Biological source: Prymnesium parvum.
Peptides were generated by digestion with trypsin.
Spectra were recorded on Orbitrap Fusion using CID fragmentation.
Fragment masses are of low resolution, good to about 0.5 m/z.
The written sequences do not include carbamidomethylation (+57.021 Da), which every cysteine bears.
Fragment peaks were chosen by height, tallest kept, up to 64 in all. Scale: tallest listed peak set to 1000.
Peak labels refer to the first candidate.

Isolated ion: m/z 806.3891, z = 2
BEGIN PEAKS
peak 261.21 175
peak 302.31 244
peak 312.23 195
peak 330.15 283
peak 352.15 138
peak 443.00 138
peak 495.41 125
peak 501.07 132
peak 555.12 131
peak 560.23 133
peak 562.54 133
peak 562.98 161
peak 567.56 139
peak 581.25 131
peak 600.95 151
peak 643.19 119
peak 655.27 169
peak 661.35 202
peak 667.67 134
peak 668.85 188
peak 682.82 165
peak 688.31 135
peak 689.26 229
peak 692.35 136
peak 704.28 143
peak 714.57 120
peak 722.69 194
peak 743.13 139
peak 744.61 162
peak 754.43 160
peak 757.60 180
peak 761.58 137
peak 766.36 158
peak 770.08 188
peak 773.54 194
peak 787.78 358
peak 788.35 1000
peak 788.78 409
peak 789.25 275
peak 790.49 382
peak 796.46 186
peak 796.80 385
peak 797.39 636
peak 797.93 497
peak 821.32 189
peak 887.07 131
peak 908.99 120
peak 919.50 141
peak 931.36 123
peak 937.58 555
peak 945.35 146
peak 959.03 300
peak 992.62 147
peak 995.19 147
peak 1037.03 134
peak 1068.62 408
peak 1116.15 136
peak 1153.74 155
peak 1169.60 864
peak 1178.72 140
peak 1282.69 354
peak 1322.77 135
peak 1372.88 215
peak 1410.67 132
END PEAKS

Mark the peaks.
560.23 -> y4; 689.26 -> y5 +E; 790.49 -> y6 +T; 937.58 -> y7 +F; 1068.62 -> y8 +M; 1169.60 -> y9 +T; 1282.69 -> y10 +L; 1410.67 -> y11 +Q; 330.15 -> b3 +NSQ; 919.50 -> y7-H2O; 312.23 -> b3-H2O; 302.31 -> a3; 797.39 -> p-H2O²⁺

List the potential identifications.
NSQLTMFTEEQKR
Confidence: 99%

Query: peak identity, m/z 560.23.
Ion: y4. m/z: 560.23. Corresponds to the last 4 residues (EQKR), charge 1+.

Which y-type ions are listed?
y4, y5, y6, y7, y8, y9, y10 and y11.

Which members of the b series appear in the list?
b3.